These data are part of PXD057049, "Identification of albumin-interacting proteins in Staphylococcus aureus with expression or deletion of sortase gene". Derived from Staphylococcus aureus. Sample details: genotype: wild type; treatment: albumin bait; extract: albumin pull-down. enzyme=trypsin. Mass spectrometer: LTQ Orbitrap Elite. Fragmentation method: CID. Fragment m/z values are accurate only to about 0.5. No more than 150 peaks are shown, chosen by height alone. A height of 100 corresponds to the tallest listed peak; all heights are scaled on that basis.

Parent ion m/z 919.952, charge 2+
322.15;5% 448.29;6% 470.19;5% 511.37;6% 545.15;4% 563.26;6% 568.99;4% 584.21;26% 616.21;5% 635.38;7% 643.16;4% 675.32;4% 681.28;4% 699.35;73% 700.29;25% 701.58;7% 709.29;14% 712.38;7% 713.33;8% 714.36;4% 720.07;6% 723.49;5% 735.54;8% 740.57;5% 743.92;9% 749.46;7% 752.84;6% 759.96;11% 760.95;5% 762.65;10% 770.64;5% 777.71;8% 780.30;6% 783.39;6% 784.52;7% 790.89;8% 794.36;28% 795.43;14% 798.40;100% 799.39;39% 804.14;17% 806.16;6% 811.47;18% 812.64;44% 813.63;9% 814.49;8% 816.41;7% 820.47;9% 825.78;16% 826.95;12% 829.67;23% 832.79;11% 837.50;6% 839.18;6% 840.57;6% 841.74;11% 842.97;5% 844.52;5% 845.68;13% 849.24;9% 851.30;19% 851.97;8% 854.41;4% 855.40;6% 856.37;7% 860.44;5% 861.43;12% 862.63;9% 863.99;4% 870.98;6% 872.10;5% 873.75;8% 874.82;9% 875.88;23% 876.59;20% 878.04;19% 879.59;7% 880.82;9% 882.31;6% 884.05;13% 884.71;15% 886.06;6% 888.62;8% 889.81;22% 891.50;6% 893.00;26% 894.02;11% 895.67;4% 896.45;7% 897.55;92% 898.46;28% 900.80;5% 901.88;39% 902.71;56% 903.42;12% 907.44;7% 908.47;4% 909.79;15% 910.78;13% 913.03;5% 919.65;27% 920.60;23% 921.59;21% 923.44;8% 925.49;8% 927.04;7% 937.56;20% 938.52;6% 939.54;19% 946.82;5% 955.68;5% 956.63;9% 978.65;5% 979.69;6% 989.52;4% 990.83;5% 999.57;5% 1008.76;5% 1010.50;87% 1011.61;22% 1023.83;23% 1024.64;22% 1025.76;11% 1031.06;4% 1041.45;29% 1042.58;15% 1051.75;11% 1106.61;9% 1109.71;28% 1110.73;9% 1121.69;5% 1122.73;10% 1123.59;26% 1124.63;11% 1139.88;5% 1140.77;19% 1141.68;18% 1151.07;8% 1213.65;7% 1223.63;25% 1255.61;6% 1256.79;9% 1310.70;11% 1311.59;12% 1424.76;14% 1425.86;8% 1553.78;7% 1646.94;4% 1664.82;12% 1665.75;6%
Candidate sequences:
1) TLAENSNVLVVDDFM[Oxidation]R (99%)
Modified residues: oxidation on M15
Intensity explained: 40%
Backbone bonds with an ion: 12 of 15
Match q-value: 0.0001
Precursor neutral mass: 1837.889 Da
Residues whose order the peaks leave open: T1-A3, D13-F14
Assigned peaks:
322.15  y2
511.37  b5-18
584.21  y4
616.21  b6
681.28  y5-18
699.35  y5
700.29  y5 iso1
712.38  b7-18
713.33  b7-17
714.36  b7-17 iso1
777.71  y13^2
780.30  y6-18
798.40  y6
799.39  y6 iso1
811.47  b8-18
897.55  y7
898.46  y7 iso1
925.49  b9-17
1010.50  y8
1011.61  y8 iso1
1041.45  b10
1042.58  b10 iso1
1109.71  y9
1110.73  y9 iso1
1122.73  b11-18
1123.59  b11-17
1124.63  b11-17 iso1
1140.77  b11
1223.63  y10
1255.61  b12
1310.70  y11
1424.76  y12
1425.86  y12 iso1
1553.78  y13
1646.94  b15-18
1664.82  b15
1665.75  b15 iso1